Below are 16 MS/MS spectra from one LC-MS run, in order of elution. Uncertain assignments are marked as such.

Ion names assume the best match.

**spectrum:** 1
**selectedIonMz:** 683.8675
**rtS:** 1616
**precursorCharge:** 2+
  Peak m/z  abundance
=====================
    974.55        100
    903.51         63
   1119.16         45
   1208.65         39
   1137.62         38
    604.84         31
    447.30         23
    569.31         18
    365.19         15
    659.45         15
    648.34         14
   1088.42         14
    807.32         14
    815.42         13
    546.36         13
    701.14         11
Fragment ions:
447.30 → y4
546.36 → y5 +V
659.45 → y6 +L
903.51 → y8 +DE
974.55 → y9 +A
1137.62 → y10 +Y
569.31 → y10 2+
1208.65 → y11 +A
604.84 → y11 2+
648.34 → y12 2+ +S
Likeliest peptide: ASAYADELVKTAK
Match probability: 0.99
Elemental formula: C60H99N15O21 | Precursor mass error: +4.7 ppm | Bonds covered: 8 of 12 | Precursor neutral mass: 1365.720 Da | Order taken from the database: D6-E7, K10-K13

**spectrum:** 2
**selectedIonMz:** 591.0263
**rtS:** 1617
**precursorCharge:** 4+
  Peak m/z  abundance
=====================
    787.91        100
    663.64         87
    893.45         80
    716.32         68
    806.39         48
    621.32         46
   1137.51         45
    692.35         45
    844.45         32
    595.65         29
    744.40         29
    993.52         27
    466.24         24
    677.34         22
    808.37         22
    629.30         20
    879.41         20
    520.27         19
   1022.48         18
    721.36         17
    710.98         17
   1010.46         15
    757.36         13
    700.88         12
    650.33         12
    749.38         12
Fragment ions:
520.27 → y4
621.32 → y5 +T
692.35 → y6 +A
806.39 → y7 +N
893.45 → y8 +S
1022.48 → y9 +E
1137.51 → y10 +D
663.64 → y18 3+
716.32 → y20 3+ +AS
721.36 → b7
Likeliest peptide: TIASPGH[Carbamidomethyl]GIMAMDESNATC[Carbamidomethyl]GKR
Match probability: 0.25
Other contenders: TIASPGHGIM[Carbamidomethyl]AMDESNATC[Carbamidomethyl]GKR [0.05]; something unlisted [0.70]
Positional isomers that this scan does not fully resolve.
Precursor neutral mass: 2360.076 Da

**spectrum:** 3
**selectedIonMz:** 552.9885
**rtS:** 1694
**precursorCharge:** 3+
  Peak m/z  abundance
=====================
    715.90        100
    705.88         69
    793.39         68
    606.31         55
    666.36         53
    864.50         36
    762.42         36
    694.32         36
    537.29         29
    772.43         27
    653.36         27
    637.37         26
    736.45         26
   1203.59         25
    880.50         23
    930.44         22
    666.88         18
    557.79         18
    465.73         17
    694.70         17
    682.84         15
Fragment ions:
637.37 → y5
736.45 → y6 +V
864.50 → y7 +Q
1203.59 → y10 +EGH[Oxidation]
666.36 → y11 2+ +K
715.90 → y12 2+ +V
772.43 → y13 2+ +L
Likeliest peptide: ILVKEGH[Oxidation]QVTLFTR
Match probability: 0.70
Other contenders: something unlisted [0.30]
Precursor neutral mass: 1655.944 Da

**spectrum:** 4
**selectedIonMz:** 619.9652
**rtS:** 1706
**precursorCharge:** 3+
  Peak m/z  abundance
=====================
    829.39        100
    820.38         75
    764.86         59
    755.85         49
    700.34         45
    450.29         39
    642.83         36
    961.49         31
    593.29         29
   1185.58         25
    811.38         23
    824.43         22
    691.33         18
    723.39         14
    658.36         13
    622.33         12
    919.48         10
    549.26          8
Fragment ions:
450.29 → y3 +FRK
622.33 → y5 +GD
723.39 → y6 +T
824.43 → y7 +T
961.49 → y8 +H
1185.58 → y10 +AH[Oxidation]
593.29 → y10 2+
642.83 → y11 2+ +V
700.34 → y12 2+ +D
764.86 → y13 2+ +E
829.39 → y14 2+ +E
549.26 → y9-NH3 2+
691.33 → y12-H2O 2+
755.85 → y13-H2O 2+
820.38 → y14-H2O 2+
Likeliest peptide: SLEEDVAH[Oxidation]HTTGDFRK
Match probability: 0.70
Other contenders: something unlisted [0.30]
Precursor neutral mass: 1856.874 Da

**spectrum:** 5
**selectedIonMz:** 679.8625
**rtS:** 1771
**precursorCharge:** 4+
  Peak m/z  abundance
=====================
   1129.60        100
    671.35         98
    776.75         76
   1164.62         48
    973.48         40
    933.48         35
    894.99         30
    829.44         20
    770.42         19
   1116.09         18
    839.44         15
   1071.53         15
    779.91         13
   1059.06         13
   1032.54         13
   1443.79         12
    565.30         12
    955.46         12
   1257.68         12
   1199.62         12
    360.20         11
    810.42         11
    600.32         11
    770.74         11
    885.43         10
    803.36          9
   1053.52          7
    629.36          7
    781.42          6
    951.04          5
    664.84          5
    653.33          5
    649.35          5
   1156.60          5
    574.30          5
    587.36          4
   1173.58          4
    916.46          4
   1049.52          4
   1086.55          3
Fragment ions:
574.30 → y5
671.35 → y6 +P
770.42 → y7 +V
933.48 → y8 +Y
1032.54 → y9 +V
1129.60 → y10 +P
565.30 → y10 2+
1257.68 → y11 +K
629.36 → y11 2+
1443.79 → y13 +SV
951.04 → y17 2+
1059.06 → y19 2+ +SE
1116.09 → y20 2+ +N
1164.62 → y21 2+ +P
776.75 → y21 3+
810.42 → y22 3+ +T
839.44 → y23 3+ +S
653.33 → y6-H2O
916.46 → y8-NH3
360.20 → internal PVY
Likeliest peptide: SISTPNSETDKISVKPVYVPTSPNR
Match probability: 0.99
Elemental formula: C118H194N32O41 | Precursor mass error: +4.8 ppm | Bonds covered: 14 of 24 | Precursor neutral mass: 2715.421 Da | Order taken from the database: S1-I2, S7-E8, T9-I12, S13-V14, T21-R25

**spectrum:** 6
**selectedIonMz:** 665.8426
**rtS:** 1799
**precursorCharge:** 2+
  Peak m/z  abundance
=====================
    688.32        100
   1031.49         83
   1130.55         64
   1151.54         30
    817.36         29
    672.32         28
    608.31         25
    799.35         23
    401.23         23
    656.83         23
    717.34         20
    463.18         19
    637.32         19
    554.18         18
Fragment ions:
688.32 → y6
817.36 → y7 +E
1031.49 → y9 +TL
1130.55 → y10 +V
401.23 → b4
799.35 → y7-H2O
656.83 → p-H2O 2+
Likeliest peptide: ISVTLEP[Oxidation]KPDES
Match probability: 0.20
Other contenders: ISVTLEPKP[Oxidation]DES [0.20]; something unlisted [0.60]
Positional isomers that this scan does not fully resolve.
Precursor neutral mass: 1329.671 Da

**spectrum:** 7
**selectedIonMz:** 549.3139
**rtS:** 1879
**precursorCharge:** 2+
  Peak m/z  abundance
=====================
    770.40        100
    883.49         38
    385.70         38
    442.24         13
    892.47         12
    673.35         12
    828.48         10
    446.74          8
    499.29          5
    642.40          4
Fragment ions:
673.35 → y5
770.40 → y6 +P
385.70 → y6 2+
883.49 → y7 +L
442.24 → y7 2+
Likeliest peptide: TILPC[Carbamidomethyl]NLPR[Methyl]
Match probability: 0.35
Other contenders: something unlisted [0.65]
Precursor neutral mass: 1096.613 Da

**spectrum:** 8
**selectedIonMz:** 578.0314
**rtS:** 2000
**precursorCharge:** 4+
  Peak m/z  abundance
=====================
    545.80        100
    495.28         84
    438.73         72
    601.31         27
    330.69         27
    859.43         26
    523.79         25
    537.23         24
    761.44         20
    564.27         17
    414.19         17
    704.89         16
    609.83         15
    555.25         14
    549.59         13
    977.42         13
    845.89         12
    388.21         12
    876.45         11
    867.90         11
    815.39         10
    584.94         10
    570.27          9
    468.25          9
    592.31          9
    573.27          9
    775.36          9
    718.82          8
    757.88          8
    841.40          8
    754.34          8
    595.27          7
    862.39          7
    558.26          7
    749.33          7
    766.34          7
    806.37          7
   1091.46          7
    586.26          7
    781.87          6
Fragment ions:
388.21 → y6 2+
876.45 → y7 +T
438.73 → y7 2+
495.28 → y8 2+ +I
545.80 → y9 2+ +T
609.83 → y10 2+ +Q
781.87 → y13 2+ +DDN
537.23 → b5
862.39 → b8 +PLD
977.42 → b9 +D
1091.46 → b10 +N
859.43 → y7-NH3
601.31 → y10-NH3 2+
Likeliest peptide: ADLNVPLDDNQTITDDTRIR with an aluminium ion in place of three protons (+23.958 Da); the site is not settled
Match probability: 0.90
From protein: Phosphoglycerate kinase 1, chloroplastic (PGK1, Q9LD57) | Taxon: Arabidopsis thaliana | Precursor neutral mass: 2308.096 Da

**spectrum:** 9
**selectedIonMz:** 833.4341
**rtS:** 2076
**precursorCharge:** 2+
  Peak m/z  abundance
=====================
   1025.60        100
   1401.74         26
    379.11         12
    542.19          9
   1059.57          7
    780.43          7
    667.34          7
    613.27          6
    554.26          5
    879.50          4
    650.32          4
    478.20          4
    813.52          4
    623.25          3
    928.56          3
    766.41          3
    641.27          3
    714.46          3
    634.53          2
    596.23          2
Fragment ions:
714.46 → y6
813.52 → y7 +V
928.56 → y8 +D
1025.60 → y9 +P
1401.74 → y13
542.19 → b5
641.27 → b6 +V
623.25 → b6-H2O
613.27 → a6
554.26 → internal PDVNQ
667.34 → internal PDVNQI
Likeliest peptide: YTGGM[Dioxidation]VPDVNQIIVK
Match probability: 0.40
Other contenders: something unlisted [0.60]
Precursor neutral mass: 1664.854 Da

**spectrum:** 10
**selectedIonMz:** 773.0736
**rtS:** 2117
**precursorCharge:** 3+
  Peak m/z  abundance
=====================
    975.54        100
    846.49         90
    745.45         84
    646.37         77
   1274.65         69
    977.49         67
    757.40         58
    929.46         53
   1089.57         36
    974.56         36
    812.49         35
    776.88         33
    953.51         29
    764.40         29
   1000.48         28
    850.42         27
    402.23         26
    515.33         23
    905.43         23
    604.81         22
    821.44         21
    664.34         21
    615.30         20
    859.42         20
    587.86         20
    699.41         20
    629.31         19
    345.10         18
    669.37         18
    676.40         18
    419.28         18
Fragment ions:
515.33 → y4
646.37 → y5 +M
745.45 → y6 +V
846.49 → y7 +T
1089.57 → y9 +DQ
1274.65 → y11 +GQ
929.46 → b9
629.31 → y11-NH3 2+
Likeliest peptide: SKENSLVNGIGQDQTVMLNLR isolated at M+1
Match probability: 0.85
Other contenders: something unlisted [0.15]
Elemental formula: C96H166N30O34S | Bonds covered: 7 of 20 | Precursor neutral mass: 2316.199 Da (M+1 peak) | Order taken from the database: S1-G9, G11-Q12, D13-Q14, L18-R21

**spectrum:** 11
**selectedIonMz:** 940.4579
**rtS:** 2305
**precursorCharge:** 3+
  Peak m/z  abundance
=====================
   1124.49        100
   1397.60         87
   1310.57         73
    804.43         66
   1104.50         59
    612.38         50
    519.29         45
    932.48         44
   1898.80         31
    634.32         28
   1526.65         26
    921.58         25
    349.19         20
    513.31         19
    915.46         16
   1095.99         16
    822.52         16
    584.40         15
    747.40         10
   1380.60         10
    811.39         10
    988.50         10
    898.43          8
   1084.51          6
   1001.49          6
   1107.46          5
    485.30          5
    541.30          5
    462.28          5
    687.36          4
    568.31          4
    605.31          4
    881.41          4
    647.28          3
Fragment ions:
349.19 → y3 +SSR
462.28 → y4 +L
519.29 → y5 +G
634.32 → y6 +D
747.40 → y7 +L
804.43 → y8 +G
932.48 → y9 +Q
1310.57 → y11 +W[Dioxidation]C[Carbamidomethyl]
1397.60 → y12 +S
1526.65 → y13 +E
1898.80 → y17
1104.50 → y20 2+ +PLV
513.31 → b5
612.38 → b6 +V
822.52 → b8 +PL
921.58 → b9 +V
915.46 → y9-NH3
647.28 → y11-NH3 2+
1380.60 → y12-NH3
1095.99 → y20-NH3 2+
Likeliest peptide: VDKGLVPLVGSNNESW[Dioxidation]C[Carbamidomethyl]QGLDGLSSR
Match probability: 0.90
Elemental formula: C118H191N35O43S | Precursor mass error: -1.3 ppm | Bonds covered: 14 of 25 | Precursor neutral mass: 2818.352 Da | Order taken from the database: V1-L5, P7-L8, G10-N13, W16-C17, S24-R26

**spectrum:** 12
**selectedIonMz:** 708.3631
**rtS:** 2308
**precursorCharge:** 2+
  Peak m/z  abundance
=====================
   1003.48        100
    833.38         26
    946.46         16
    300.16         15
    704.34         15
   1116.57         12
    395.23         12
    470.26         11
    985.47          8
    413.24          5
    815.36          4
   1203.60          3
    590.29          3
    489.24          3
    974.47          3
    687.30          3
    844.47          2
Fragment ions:
489.24 → y4
590.29 → y5 +T
704.34 → y6 +N
833.38 → y7 +E
946.46 → y8 +L
1003.48 → y9 +G
1116.57 → y10 +I
1203.60 → y11 +S
300.16 → b3 +[Formyl]-LAS
413.24 → b4 +I
470.26 → b5 +G
687.30 → y6-NH3
815.36 → y7-H2O
985.47 → y9-H2O
395.23 → b4-H2O
Likeliest peptide: [Formyl]-LASIGLENTEANR
Match probability: 0.85
Other contenders: something unlisted [0.15]
Elemental formula: C58H98N18O23 | Precursor mass error: +4.5 ppm | Bonds covered: 8 of 12 | Precursor neutral mass: 1414.712 Da | Order taken from the database: L1-A2, E10-R13

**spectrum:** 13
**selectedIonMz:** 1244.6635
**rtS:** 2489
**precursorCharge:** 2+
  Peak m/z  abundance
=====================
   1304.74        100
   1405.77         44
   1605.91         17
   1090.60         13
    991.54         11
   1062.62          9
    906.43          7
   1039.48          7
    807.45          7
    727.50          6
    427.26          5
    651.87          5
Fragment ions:
1304.74 → y13
1405.77 → y14 +T
1605.91 → y16 +SL
427.26 → b4
Likeliest peptide: VLVDYYESLTPAGNGRLPEVVPV isolated at M+1
Match probability: 0.60
Other contenders: something unlisted [0.40]
Precursor neutral mass: 2487.312 Da (M+1 peak)

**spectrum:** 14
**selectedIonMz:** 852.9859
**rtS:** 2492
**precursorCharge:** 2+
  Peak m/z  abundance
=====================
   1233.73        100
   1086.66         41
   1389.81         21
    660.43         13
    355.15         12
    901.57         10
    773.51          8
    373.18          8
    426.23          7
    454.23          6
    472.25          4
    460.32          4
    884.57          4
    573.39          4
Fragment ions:
573.39 → y5
660.43 → y6 +S
773.51 → y7 +I
901.57 → y8 +Q
1086.66 → y10 +GQ
1233.73 → y11 +F
1389.81 → y13 +GV
454.23 → b5-H2O
Likeliest peptide: ESVGVFGQQISLSLLK
Match probability: 0.90
Elemental formula: C77H129N19O24 | Precursor mass error: +6.7 ppm | Bonds covered: 7 of 15 | From protein: Probable plastid-lipid-associated protein 3, chloroplastic (PAP3, O82291) | Taxon: Arabidopsis thaliana | Precursor neutral mass: 1703.957 Da | Order taken from the database: E1-V3, G4-V5, G7-Q8, L12-K16

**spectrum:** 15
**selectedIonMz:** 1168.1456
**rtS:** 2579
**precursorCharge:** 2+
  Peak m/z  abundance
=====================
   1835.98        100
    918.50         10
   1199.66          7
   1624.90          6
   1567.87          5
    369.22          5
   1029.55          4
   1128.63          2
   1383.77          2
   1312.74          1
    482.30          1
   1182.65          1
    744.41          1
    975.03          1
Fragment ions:
744.41 → y7
1029.55 → y9 +K[Formyl]E
1128.63 → y10 +V
1199.66 → y11 +A
1312.74 → y12 +L
1383.77 → y13 +A
1567.87 → y15 +PS
1624.90 → y16 +G
1835.98 → y18 +PN
918.50 → y18 2+
975.03 → y19 2+ +I
1182.65 → y11-NH3
482.30 → b5-H2O
Likeliest peptide: TVVSIPNGPSALAVK[Formyl]EAAWGLAR
Match probability: 0.40
Other contenders: something unlisted [0.60]
Precursor neutral mass: 2334.277 Da

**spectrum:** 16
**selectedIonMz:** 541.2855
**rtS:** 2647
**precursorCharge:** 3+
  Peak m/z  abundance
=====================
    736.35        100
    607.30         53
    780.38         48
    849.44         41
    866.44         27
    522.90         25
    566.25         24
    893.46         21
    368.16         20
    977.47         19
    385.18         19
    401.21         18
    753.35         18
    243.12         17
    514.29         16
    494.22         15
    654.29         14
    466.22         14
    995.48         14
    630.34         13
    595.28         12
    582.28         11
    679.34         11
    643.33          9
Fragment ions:
995.48 → y10
401.21 → b4
514.29 → b5 +I
780.38 → b7 +LE[Cation:Al]
893.46 → b8 +I
977.47 → y10-H2O
385.18 → internal ANAQ
Likeliest peptide: ITGEILEIVAGANAQV, carrying an aluminium ion in place of three protons (+23.958 Da) at an undetermined site
Match probability: 0.40
Other contenders: something unlisted [0.60]
Precursor neutral mass: 1620.835 Da

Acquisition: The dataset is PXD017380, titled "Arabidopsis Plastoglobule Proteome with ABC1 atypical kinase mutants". The specimen is from Arabidopsis thaliana. Sample conditions: strain: Col-0; time: 2.5 weeks growth; medium: soil, 16 hour photoperiod. The digest was prepared with trypsin. Instrument for these spectra: Q Exactive.